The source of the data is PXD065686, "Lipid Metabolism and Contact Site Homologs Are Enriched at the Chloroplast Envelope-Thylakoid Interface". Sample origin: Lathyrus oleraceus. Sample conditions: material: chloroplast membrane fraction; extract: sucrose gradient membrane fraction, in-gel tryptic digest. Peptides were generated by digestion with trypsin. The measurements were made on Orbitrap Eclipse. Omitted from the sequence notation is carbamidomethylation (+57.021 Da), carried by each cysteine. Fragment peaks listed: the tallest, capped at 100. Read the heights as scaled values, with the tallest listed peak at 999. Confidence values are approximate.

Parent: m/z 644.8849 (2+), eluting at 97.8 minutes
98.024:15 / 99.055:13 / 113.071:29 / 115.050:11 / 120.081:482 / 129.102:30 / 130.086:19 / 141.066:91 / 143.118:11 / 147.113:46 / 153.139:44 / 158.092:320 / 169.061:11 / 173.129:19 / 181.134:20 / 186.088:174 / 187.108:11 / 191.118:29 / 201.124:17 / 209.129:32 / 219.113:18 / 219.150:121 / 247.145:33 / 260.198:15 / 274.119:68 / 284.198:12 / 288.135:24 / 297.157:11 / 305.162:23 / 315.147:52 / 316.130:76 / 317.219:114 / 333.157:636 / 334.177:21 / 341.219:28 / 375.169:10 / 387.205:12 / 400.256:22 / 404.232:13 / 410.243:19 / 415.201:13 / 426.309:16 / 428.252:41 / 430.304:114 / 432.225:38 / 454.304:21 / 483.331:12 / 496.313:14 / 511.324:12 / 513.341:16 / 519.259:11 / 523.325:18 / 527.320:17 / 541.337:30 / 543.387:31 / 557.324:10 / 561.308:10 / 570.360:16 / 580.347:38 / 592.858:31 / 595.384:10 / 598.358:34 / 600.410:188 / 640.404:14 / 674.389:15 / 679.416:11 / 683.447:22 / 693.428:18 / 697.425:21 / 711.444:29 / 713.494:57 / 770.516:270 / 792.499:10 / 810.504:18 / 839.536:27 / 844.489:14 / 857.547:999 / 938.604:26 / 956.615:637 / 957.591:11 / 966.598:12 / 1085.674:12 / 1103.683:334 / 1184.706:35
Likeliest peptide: NAFVSGLGLLGIK
ID confidence: 0.99
Modified residues: none; Formula: C60H101N15O16; Precursor mass error: +0.1 ppm; Intensity explained: 83%; Bond coverage: 11 of 12; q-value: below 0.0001; Protein's organism: Pisum sativum; Residues the ladder does not order: N1-A2
Peak assignments: 120.081: imm(F), 129.102: y(1)-H2O, 130.086: y(1)-NH3, 147.113: y(1), 158.092: a(2), 169.061: b(2)-NH3, 186.088: b(2), 187.108: int. VS, 191.118: int. AF-CO, 219.113: int. AF, 219.150: int. FV-CO, 247.145: int. FV, 260.198: y(2), 284.198: int. LGL, 305.162: a(3), 315.147: b(3)-H2O, 316.130: b(3)-NH3, 317.219: y(3), 333.157: b(3), 334.177: int. FVS, 341.219: int. GLGL, 404.232: a(4), 415.201: b(4)-NH3, 430.304: y(4), 432.225: b(4), 519.259: b(5), 543.387: y(5), 600.410: y(6), 713.494: y(7), 770.516: y(8), 839.536: y(9)-H2O, 857.547: y(9), 938.604: y(10)-H2O, 956.615: y(10), 1085.674: y(11)-H2O, 1103.683: y(11)